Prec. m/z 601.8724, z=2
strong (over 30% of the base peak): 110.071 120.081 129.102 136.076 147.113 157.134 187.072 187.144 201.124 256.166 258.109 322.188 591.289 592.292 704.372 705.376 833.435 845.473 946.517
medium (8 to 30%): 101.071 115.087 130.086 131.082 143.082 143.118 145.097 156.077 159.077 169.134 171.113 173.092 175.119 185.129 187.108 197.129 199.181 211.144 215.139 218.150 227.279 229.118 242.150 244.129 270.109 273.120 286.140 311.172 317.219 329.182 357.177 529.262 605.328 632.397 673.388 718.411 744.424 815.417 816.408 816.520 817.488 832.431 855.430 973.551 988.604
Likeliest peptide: TLTAAITTVLAK (85%)
Formula: C54H99N13O17; Calculated mass: 1201.7282 Da; Intensity explained: 19%; Bonds covered: 5 of 11; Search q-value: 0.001; Measured neutral mass: 1201.730 Da; Order taken from the database: T1-L2, T3-A4, A5-I6, T7-L10
What each peak is:
147.113 → y1
218.150 → y2
632.397 → y6
816.520 → y8
988.604 → y10
215.139 → b2
129.102 → y1-H2O
130.086 → y1-NH3
201.124 → y2-NH3
197.129 → b2-H2O
187.144 → a2

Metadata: Peptides were produced with trypsin as the protease. Fragmentation technique: HCD.